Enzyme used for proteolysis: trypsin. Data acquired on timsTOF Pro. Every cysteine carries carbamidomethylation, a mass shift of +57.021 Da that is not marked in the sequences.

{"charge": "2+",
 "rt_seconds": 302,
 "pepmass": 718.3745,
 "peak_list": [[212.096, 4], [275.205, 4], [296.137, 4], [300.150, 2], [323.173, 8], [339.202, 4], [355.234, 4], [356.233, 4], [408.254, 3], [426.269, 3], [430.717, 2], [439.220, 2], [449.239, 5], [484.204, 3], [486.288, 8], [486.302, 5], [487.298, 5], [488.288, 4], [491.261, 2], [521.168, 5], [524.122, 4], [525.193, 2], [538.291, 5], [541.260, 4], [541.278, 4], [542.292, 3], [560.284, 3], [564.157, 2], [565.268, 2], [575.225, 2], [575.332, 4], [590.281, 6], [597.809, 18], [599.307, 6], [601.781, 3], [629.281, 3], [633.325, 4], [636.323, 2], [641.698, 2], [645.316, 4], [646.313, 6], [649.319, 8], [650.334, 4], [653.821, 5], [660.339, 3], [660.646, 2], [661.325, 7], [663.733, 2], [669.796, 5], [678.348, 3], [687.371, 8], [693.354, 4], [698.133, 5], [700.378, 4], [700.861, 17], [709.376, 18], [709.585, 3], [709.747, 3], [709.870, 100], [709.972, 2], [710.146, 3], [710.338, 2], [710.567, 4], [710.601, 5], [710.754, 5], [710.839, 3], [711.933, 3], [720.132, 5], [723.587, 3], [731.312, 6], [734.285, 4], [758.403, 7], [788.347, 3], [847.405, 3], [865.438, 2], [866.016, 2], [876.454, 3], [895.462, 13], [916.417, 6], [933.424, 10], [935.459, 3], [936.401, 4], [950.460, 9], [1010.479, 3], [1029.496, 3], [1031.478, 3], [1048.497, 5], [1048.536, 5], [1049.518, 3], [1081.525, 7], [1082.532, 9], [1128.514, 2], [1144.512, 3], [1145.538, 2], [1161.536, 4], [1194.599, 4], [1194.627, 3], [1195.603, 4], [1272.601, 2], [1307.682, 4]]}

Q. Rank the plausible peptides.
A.
1) QLLADHANSPNKK: 0.99

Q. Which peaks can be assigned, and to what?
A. 709.870 -> parent-NH3++; 597.809 -> y11++; 709.376 -> parent-H2O++; 895.462 -> y8+; 933.424 -> b9-NH3+; 950.460 -> b9+; 687.371 -> y6+; 758.403 -> y7+; 661.325 -> b6-NH3+; 1081.525 -> y10+; 486.302 -> y4+; 275.205 -> y2+; 645.316 -> b12++; 541.278 -> y10++; 1307.682 -> y12+; 355.234 -> b3+; 1161.536 -> b11+; 660.339 -> b6-H2O+; 678.348 -> b6+; 1144.512 -> b11-NH3+; 408.254 -> b4-H2O+; 1029.496 -> b10-H2O+; 426.269 -> b4+; 1010.479 -> y9+; 1194.627 -> y11+; 300.150 -> int LAD; 636.323 -> b12-H2O++; 1272.601 -> b12-NH3+

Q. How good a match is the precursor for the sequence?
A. m/z calculated: 718.3862. Resulting error: -16.3 ppm.

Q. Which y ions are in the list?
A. y2, y4, y6, y7, y8, y9, y10, y11 and y12.

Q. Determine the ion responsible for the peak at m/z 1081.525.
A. The peak at m/z 1081.525 is the ion y10+, which here means the last 10 residues (ADHANSPNKK), charge 1+.

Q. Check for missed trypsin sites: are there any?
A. Missed after K12; count 1.